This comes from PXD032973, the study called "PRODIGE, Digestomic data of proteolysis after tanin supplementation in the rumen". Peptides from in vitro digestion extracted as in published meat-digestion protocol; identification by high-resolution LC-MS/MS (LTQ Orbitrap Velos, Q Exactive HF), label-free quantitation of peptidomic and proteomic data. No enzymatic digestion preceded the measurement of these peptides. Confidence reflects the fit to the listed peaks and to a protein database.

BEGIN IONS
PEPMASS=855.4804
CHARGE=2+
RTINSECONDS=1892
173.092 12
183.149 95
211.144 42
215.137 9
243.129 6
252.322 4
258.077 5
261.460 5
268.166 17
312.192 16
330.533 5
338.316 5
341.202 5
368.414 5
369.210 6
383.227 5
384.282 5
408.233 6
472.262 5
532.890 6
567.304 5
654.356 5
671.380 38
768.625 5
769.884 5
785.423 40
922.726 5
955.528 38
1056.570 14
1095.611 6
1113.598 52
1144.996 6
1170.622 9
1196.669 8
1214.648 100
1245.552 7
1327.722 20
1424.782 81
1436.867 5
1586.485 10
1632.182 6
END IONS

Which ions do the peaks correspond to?
b2 173.092 | int. IP-28 183.149 | int. IP 211.144 | int. TI 215.137 | b3-18 268.166 | int. TIP 312.192 | int. PITG 369.210 | b4 383.227 | y7-17 654.356 | y7 671.380 | y8 785.423 | y10 955.528 | y11 1056.570 | y12 1113.598 | y13 1214.648 | y14 1327.722 | y15 1424.782

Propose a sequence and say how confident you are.
1) ATIPITGTGINPARSLGA (0.99)

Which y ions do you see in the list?
y7, y8, y10, y11, y12, y13, y14 and y15.

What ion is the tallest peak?
m/z 1214.648 is identified as y13, representing the last 13 residues (TGTGINPARSLGA), charge 1+.

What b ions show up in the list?
b2 and b4.

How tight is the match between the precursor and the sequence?
theoretical_mz=855.4809; error=-0.5 ppm.